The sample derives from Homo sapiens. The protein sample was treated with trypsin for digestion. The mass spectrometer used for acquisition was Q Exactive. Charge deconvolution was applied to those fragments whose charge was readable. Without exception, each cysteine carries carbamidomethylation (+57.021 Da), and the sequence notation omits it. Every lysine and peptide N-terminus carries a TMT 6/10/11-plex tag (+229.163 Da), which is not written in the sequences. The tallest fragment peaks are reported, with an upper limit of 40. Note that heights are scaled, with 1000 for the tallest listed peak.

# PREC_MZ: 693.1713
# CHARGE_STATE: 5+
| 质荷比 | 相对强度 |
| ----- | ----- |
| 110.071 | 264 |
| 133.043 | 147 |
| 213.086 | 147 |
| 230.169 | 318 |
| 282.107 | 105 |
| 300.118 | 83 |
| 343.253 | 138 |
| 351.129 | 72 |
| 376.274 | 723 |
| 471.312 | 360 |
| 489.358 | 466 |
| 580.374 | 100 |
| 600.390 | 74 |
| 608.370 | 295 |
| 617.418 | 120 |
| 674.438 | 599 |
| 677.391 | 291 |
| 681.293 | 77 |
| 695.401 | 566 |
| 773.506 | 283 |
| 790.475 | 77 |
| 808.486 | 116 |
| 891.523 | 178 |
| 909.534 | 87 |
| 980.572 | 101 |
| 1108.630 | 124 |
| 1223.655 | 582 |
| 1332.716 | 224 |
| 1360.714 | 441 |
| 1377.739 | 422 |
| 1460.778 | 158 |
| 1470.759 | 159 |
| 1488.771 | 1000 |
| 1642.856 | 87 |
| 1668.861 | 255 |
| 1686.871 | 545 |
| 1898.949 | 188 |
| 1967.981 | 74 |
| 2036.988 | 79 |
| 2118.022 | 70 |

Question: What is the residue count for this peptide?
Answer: Residues: 27.

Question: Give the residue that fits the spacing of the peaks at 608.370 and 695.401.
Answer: The residue matching the gap of 87.031 is serine (S), residue mass 87.032.

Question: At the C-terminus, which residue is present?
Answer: Lysine, written K.

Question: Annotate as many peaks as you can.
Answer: 110.071 (immonium H); 133.043 (immonium C(cam)); 213.086 (int. PD); 230.169 (intact tag); 282.107 (int. PDS-H2O); 300.118 (int. PDS); 343.253 (b1); 376.274 (y1); 471.312 (b2); 489.358 (y2); 580.374 (a3); 600.390 (y3-NH3); 608.370 (b3); 617.418 (y3); 674.438 (y4); 677.391 (b4-H2O); 695.401 (b4); 773.506 (y5); 790.475 (b5-H2O); 808.486 (b5); 891.523 (b6-H2O); 909.534 (b6); 980.572 (b7); 1108.630 (b8); 1223.655 (b9); 1332.716 (a10); 1360.714 (b10); 1460.778 (a11); 1470.759 (b11-H2O); 1488.771 (b11); 1668.861 (b13-H2O); 1686.871 (b13); 1898.949 (b15); 1967.981 (b16-H2O)

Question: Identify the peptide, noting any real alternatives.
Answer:
1. IQHSITAQDHQPTPDSCIISMVVGQLK | 0.99

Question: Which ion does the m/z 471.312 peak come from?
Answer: The signal at m/z 471.312 is annotated b2: the first 2 residues (IQ), charge 1+.